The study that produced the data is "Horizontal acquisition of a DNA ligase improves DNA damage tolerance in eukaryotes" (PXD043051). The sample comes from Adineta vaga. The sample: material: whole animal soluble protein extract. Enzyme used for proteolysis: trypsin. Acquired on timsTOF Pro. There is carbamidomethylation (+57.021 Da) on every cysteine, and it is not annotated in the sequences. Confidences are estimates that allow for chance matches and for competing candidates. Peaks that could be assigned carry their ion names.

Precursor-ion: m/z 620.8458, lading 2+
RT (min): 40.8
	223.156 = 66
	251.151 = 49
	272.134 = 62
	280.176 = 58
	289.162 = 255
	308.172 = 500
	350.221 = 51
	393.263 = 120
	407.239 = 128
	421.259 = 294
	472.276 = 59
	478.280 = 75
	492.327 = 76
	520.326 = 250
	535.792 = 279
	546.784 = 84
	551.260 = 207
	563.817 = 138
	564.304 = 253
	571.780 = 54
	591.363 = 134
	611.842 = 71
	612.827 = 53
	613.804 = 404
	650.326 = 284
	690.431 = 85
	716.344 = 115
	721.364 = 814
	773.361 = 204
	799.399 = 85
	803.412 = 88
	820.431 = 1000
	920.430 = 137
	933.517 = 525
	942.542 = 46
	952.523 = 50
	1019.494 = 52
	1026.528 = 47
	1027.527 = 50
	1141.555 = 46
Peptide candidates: unassigned